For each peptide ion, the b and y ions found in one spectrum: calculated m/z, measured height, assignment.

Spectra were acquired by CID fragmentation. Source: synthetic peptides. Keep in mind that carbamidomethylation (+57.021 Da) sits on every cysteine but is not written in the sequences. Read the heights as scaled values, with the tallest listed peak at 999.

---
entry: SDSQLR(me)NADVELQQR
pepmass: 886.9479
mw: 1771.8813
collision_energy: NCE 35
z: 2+
mz_array: [1598.777, 1470.718, 1342.660, 1229.576, 1100.533, 1072.538, 1001.465, 958.495, 843.432, 799.892, 785.918, 772.431, 701.358, 673.363, 544.320, 431.236]
intensity_array: [30, 20, 40, 110, 30, 80, 380, 40, 10, 70, 999, 390, 10, 30, 120, 10]
ion: ["b14", "b13", "b12", "b11", "b10", "y9", "b9", "y8", "y14^2+", "b14^2+", "y13^2+", "y6", "b6", "y5", "y4", "y3"]

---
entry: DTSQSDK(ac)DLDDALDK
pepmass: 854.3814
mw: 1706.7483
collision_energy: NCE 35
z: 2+
mz_array: [1561.650, 1491.681, 1446.623, 1404.649, 1333.539, 1276.590, 1262.502, 1189.558, 1147.475, 1074.531, 1032.448, 919.364, 904.426, 804.337, 796.868, 789.399, 781.329, 746.344, 702.828, 676.315, 667.273, 638.799, 634.231, 561.288, 519.205, 446.261, 432.173, 375.224, 262.140]
intensity_array: [100, 20, 180, 30, 150, 779, 140, 350, 150, 320, 250, 140, 629, 240, 100, 290, 10, 999, 300, 509, 20, 20, 100, 280, 110, 170, 80, 140, 110]
ion: ["b14", "y13", "b13", "y12", "b12", "y11", "b11", "y10", "b10", "y9", "b9", "b8", "y8", "b7", "y14^2+", "y7", "b14^2+", "y13^2+", "y12^2+", "y6", "b12^2+", "y11^2+", "b6", "y5", "b5", "y4", "b4", "y3", "y2"]

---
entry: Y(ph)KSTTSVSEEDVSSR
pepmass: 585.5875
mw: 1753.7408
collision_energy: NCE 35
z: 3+
mz_array: [1307.504, 1063.434, 934.392, 908.396, 847.360, 821.364, 790.822, 748.291, 747.306, 703.790, 692.321, 661.259, 654.256, 648.799, 598.276, 596.742, 563.278, 560.212, 547.752, 532.221, 504.236, 467.700, 459.164, 454.701, 448.251, 424.184, 411.185, 374.649, 372.132, 349.183, 346.664, 331.133, 262.151, 175.119]
intensity_array: [10, 80, 110, 460, 490, 290, 60, 170, 290, 519, 659, 80, 490, 20, 20, 130, 759, 100, 90, 230, 130, 300, 190, 669, 340, 220, 70, 20, 150, 999, 20, 40, 280, 60]
ion: ["b11", "b9", "b8", "y8", "b7", "y7", "b14^2+", "b6", "b13^2+", "b12^2+", "y6", "b5", "b11^2+", "y12^2+", "y11^2+", "b10^2+", "y5", "b4", "y10^2+", "b9^2+", "y9^2+", "b8^2+", "b3", "y8^2+", "y4", "b7^2+", "y7^2+", "b6^2+", "b2", "y3", "y6^2+", "b5^2+", "y2", "y1"]

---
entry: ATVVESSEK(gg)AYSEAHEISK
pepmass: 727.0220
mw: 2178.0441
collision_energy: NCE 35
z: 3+
mz_array: [1134.543, 1116.553, 1063.505, 1045.516, 1016.977, 1003.987, 973.461, 954.453, 916.919, 904.919, 900.442, 852.397, 840.397, 813.410, 803.378, 796.881, 783.868, 753.365, 748.349, 688.844, 684.367, 683.828, 674.336, 640.312, 613.330, 587.304, 567.775, 558.780, 532.256, 500.271, 476.271, 450.725, 407.209, 371.229, 347.229, 342.687, 272.160]
intensity_array: [10, 20, 40, 10, 40, 360, 20, 999, 20, 360, 90, 20, 500, 60, 20, 120, 10, 60, 30, 220, 90, 70, 80, 40, 80, 20, 40, 20, 50, 30, 40, 30, 20, 50, 30, 10, 20]
ion: ["y10", "b10", "y9", "b9", "b18^2+", "y17^2+", "b17^2+", "y16^2+", "b16^2+", "y15^2+", "y8", "b15^2+", "y14^2+", "y7", "b8", "y13^2+", "b14^2+", "y12^2+", "b13^2+", "y11^2+", "y6", "b12^2+", "b7", "b11^2+", "y5", "b6", "y10^2+", "b10^2+", "y9^2+", "b5", "y4", "y8^2+", "y7^2+", "b4", "y3", "y6^2+", "b3"]

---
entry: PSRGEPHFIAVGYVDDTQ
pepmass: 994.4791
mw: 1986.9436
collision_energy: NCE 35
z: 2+
mz_array: [1740.834, 1647.765, 1625.807, 1510.780, 1461.701, 1411.712, 1364.648, 1248.648, 1227.589, 1191.627, 1092.558, 1080.521, 1021.521, 967.437, 945.953, 921.444, 908.437, 902.437, 896.400, 870.921, 813.407, 797.331, 761.369, 755.894, 740.310, 706.359, 624.310, 596.317, 577.246, 546.783, 527.257, 511.264, 478.178, 398.215, 363.151, 341.193]
intensity_array: [20, 20, 20, 60, 240, 110, 20, 90, 50, 719, 320, 80, 549, 210, 30, 549, 330, 30, 150, 999, 490, 190, 190, 160, 40, 90, 50, 60, 60, 80, 340, 30, 30, 30, 20, 20]
ion: ["b16", "y15", "b15", "b14", "y13", "b13", "y12", "b12", "y11", "b11", "b10", "y10", "b9", "y9", "y17^2+", "b17^2+", "b8", "y16^2+", "y8", "b16^2+", "b15^2+", "y7", "b7", "b14^2+", "y6", "b13^2+", "b6", "b11^2+", "y5", "b10^2+", "b5", "b9^2+", "y4", "b4", "y3", "b3"]

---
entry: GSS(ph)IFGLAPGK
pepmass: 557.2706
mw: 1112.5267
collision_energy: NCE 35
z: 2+
mz_array: [969.481, 967.428, 813.354, 802.482, 742.317, 689.398, 629.233, 572.212, 542.330, 528.760, 485.308, 425.143, 372.224, 345.203, 312.059, 301.187, 243.158, 204.134]
intensity_array: [20, 10, 100, 40, 210, 509, 20, 50, 360, 470, 60, 20, 999, 20, 20, 739, 240, 40]
ion: ["y9", "b10", "b8", "y8", "b7", "y7", "b6", "b5", "y6", "y10^2+", "y5", "b4", "y4", "y7^2+", "b3", "y3", "y5^2+", "y2"]

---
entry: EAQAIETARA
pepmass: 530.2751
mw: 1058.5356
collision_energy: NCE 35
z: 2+
mz_array: [859.463, 814.394, 743.357, 731.405, 660.367, 642.309, 547.283, 513.267, 485.751, 465.754, 430.235, 418.241, 400.183, 329.146, 317.193, 246.156, 201.087]
intensity_array: [30, 30, 20, 200, 240, 70, 999, 410, 490, 90, 160, 250, 120, 60, 100, 70, 10]
ion: ["y8", "b8", "b7", "y7", "y6", "b6", "y5", "b5", "b9^2+", "y9^2+", "y8^2+", "y4", "b4", "b3", "y3", "y2", "b2"]

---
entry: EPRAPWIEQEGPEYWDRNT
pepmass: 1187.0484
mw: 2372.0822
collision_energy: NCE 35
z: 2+
mz_array: [1983.887, 1519.718, 1394.597, 1236.601, 1137.496, 1127.519, 1122.527, 1107.558, 1074.001, 979.500, 854.379, 850.457, 841.894, 390.210]
intensity_array: [20, 10, 30, 20, 70, 30, 999, 20, 80, 10, 30, 10, 20, 30]
ion: ["b16", "b13", "y11", "b10", "y9", "b18^2+", "y18^2+", "b9", "y17^2+", "b8", "y6", "b7", "b14^2+", "y3"]

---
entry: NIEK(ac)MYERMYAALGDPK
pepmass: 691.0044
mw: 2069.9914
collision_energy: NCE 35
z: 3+
mz_array: [1471.671, 1400.634, 1237.570, 1106.530, 978.982, 965.476, 962.950, 950.429, 922.440, 914.424, 857.918, 856.910, 834.436, 828.400, 821.386, 772.865, 771.858, 736.339, 707.345, 700.820, 671.372, 658.323, 625.814, 619.289, 600.335, 561.292, 553.769, 529.298, 527.282, 483.242, 417.721, 416.214, 359.193, 357.177, 336.190, 244.166, 228.134]
intensity_array: [10, 20, 50, 20, 10, 30, 20, 40, 999, 100, 240, 250, 110, 370, 30, 220, 559, 300, 70, 50, 300, 40, 50, 70, 190, 50, 210, 100, 30, 10, 70, 210, 70, 40, 10, 160, 30]
ion: ["b11", "b10", "b9", "b8", "y16^2+", "y9", "b16^2+", "b7", "y15^2+", "b15^2+", "y14^2+", "b14^2+", "y8", "b13^2+", "b6", "y13^2+", "b12^2+", "b11^2+", "y12^2+", "b10^2+", "y7", "b5", "y11^2+", "b9^2+", "y6", "y10^2+", "b8^2+", "y5", "b4", "y9^2+", "y8^2+", "y4", "y3", "b3", "y7^2+", "y2", "b2"]

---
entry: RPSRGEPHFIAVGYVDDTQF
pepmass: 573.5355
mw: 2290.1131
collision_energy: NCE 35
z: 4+
mz_array: [784.410, 756.362, 724.315, 709.352, 702.878, 666.666, 632.983, 625.246, 594.641, 556.299, 554.316, 532.773, 523.276, 468.921, 449.914, 416.891, 393.212, 294.145, 166.086]
intensity_array: [30, 10, 20, 999, 20, 230, 200, 40, 70, 140, 20, 60, 110, 50, 40, 30, 10, 20, 10]
ion: ["b14^2+", "y13^2+", "y6", "b19^3+", "b13^2+", "b18^3+", "b17^3+", "y5", "b16^3+", "b15^3+", "b5", "b9^2+", "b14^3+", "b13^3+", "b12^3+", "b11^3+", "b10^3+", "y2", "y1"]

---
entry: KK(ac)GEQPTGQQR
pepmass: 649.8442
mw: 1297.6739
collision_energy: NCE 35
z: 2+
mz_array: [1170.586, 1124.569, 1000.481, 996.511, 943.459, 868.452, 814.417, 811.431, 710.383, 686.358, 613.330, 589.305, 585.797, 498.759, 488.258, 485.272, 431.236, 343.683, 303.178, 299.208, 295.156]
intensity_array: [340, 70, 999, 60, 70, 50, 190, 70, 10, 819, 480, 40, 430, 10, 150, 250, 60, 20, 50, 110, 40]
ion: ["y10", "b10", "y9", "b9", "y8", "b8", "y7", "b7", "b6", "y6", "b5", "y5", "y10^2+", "b9^2+", "y4", "b4", "y3", "y6^2+", "y2", "b2", "y5^2+"]

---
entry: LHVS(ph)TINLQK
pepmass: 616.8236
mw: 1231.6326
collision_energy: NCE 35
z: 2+
mz_array: [1086.534, 982.497, 958.476, 883.428, 845.392, 731.349, 716.430, 560.282, 543.771, 517.217, 502.298, 479.742, 423.199, 388.255, 350.219, 275.171, 251.150]
intensity_array: [140, 549, 150, 430, 150, 120, 190, 669, 10, 70, 390, 10, 10, 160, 509, 90, 999]
ion: ["b9", "y8", "b8", "y7", "b7", "b6", "y6", "y9^2+", "b9^2+", "b4", "y4", "b8^2+", "b7^2+", "y3", "b3", "y2", "b2"]